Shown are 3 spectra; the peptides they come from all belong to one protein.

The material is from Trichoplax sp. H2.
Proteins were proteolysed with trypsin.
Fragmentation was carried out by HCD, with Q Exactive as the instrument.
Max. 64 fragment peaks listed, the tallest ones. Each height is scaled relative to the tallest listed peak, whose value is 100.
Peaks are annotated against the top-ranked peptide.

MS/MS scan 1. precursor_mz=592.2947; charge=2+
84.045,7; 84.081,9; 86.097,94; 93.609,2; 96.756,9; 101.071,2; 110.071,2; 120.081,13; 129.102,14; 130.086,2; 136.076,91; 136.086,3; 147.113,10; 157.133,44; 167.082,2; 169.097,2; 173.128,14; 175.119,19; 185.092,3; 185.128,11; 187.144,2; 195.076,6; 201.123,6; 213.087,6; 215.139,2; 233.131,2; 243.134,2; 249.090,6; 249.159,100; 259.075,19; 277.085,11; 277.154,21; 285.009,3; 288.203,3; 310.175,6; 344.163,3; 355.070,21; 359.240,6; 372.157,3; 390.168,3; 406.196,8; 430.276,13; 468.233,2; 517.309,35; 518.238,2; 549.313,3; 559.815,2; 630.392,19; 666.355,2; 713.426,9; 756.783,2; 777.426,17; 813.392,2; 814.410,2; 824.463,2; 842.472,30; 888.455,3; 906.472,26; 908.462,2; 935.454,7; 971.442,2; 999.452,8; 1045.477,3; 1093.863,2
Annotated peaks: 84.05 (E-H2O immonium), 84.08 (K-NH3 immonium), 86.10 (L/I immonium), 129.10 (y1-H2O), 130.09 (y1-NH3), 136.08 (Y immonium), 147.11 (y1), 157.13 (a2), 185.13 (b2), 310.18 (y2), 372.16 (internal EM(ox)I-H2O), 390.17 (internal EM(ox)I), 518.24 (b5), 666.36 (y5), 813.39 (y6), 935.45 (y8-CH4SO), 999.45 (y8)
Top candidate: ALGEM(ox)IGWYK
Estimated confidence: 0.99
Other contenders: none found
Likely also present: YIEM(ox)ISAAIR/2 at m/z 591.81, with 175.12 (y1), 277.15 (b2), 288.20 (y2), 359.24 (y3), 406.20 (b3), 430.28 (y4), 517.31 (y5), 630.39 (y6), 777.43 (y7), 906.47 (y8)

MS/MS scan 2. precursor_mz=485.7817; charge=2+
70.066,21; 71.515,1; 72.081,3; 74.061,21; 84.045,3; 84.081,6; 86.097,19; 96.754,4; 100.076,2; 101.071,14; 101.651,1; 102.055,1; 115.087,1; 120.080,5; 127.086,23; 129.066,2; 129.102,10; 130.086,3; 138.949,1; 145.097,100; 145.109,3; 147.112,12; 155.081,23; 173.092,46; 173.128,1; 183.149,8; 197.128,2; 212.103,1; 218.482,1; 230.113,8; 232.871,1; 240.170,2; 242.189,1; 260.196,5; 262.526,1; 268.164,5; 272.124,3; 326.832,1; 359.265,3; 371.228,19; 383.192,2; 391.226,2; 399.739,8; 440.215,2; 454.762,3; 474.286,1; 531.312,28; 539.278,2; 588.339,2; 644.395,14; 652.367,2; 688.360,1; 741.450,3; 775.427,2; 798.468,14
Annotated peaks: 70.07 (P immonium), 72.08 (V immonium), 74.06 (a1), 84.08 (K-NH3 immonium), 86.10 (L/I immonium), 101.07 (internal AG-CO), 129.07 (internal AG), 129.10 (y1-H2O), 130.09 (y1-NH3), 145.10 (a2), 147.11 (y1), 155.08 (b2-H2O), 173.09 (b2), 212.10 (b3-H2O), 230.11 (b3), 260.20 (y2), 268.16 (internal GPI), 272.12 (internal GDV), 359.27 (y3), 371.23 (y7(2+)), 383.19 (internal PIGD), 391.23 (y8-NH3(2+)), 399.74 (y8(2+)), 474.29 (y4), 531.31 (y5), 644.40 (y6), 741.45 (y7), 798.47 (y8)
Top candidate: TAGPIGDVLK
Estimated confidence: 0.99
Other contenders: none found

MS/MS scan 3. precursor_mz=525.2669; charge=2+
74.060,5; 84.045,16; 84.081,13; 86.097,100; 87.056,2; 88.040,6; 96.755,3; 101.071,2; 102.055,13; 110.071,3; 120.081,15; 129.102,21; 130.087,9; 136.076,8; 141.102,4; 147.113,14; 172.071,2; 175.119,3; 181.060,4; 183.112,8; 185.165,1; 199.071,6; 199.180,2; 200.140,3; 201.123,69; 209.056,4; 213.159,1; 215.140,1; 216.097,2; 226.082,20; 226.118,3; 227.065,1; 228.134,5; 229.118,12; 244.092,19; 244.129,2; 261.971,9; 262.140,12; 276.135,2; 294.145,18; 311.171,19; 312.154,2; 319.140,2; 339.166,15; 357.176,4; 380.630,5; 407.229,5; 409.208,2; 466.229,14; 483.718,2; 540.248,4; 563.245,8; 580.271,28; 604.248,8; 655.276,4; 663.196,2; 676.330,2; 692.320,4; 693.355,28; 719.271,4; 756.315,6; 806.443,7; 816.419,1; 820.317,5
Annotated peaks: 84.05 (E-H2O immonium), 84.08 (K-NH3 immonium), 86.10 (L/I immonium), 87.06 (N immonium), 88.04 (D immonium), 102.06 (a1), 120.08 (F immonium), 129.10 (y1-H2O), 130.09 (y1-NH3), 147.11 (y1), 172.07 (internal NG), 200.14 (internal NI-CO), 216.10 (a2), 226.08 (b2-H2O), 227.07 (b2-NH3), 228.13 (internal NI), 244.09 (b2), 244.13 (y2-H2O), 262.14 (y2), 319.14 (internal NGF), 339.17 (b3-H2O), 357.18 (b3), 409.21 (y3), 466.23 (y4), 563.25 (y5-NH3), 580.27 (y5), 676.33 (y6-NH3), 693.36 (y6), 806.44 (y7)
Top candidate: ENILNGFDK
Estimated confidence: 0.99
Other contenders: none found

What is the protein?
Prostaglandin reductase 1 (TRIADDRAFT_28673, B3S436, Trichoplax adhaerens).

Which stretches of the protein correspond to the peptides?
TAGPIGDVLK (195-204), ALGEMIGWYK (285-294), ENILNGFDK (302-310).

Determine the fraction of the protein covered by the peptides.
9% (29 of 331 residues).